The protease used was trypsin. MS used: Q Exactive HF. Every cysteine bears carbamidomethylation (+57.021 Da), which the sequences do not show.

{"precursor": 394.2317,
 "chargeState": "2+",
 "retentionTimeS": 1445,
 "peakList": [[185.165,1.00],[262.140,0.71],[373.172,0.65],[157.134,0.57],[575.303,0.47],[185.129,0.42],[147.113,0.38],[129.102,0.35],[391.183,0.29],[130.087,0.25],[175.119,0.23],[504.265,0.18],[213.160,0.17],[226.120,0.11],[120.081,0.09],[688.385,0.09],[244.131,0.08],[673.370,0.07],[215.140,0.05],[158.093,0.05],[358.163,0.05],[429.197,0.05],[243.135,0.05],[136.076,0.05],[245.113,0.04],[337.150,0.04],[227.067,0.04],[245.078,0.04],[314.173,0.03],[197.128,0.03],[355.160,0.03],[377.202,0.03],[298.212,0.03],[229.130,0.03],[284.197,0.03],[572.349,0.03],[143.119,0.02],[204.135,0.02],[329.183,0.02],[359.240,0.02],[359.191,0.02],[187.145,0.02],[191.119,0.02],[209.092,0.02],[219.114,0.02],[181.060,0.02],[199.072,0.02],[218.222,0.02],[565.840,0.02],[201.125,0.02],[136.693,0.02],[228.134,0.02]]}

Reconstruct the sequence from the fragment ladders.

Precursor record: m/z 394.2317 | charge 2+ | neutral mass 786.449 Da.

y series, C-terminal residue first, counted from water plus a proton (19.018):
y1 147.113: +128.095 = K
y2 262.140: +115.027 = D
y3 391.183: +129.043 = E
y4 504.265: +113.082 = L/I
y5 575.303: +71.038 = A
y6 688.385: +113.082 = L/I
From the last y ion to the whole peptide (MH+): 99.07 = V

Here is the b series, read from the N-terminus and starting from a proton (1.007):
b2 213.160: +212.153 = possibly L/I + V (order not shown)
b3 284.197: +71.037 = A

The matching peptide is VIAIEDK; 786.449 Da is its calculated mass. The ladders do not distinguish L from I.

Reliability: high, 99%
Labelled peaks: 147.113: y1, 262.140: y2, 391.183: y3, 504.265: y4, 575.303: y5, 688.385: y6, 213.160: b2, 284.197: b3, 129.102: y1-H2O, 130.087: y1-NH3, 244.131: y2-H2O, 245.113: y2-NH3, 373.172: y3-H2O, 185.165: a2, 157.134: internal IA-CO, 185.129: internal IA, 215.140: internal IE-CO, 227.067: internal ED-H2O, 243.135: internal IE, 245.078: internal ED, 298.212: internal IAI, 314.173: internal AIE, 358.163: internal IED, 429.197: internal AIED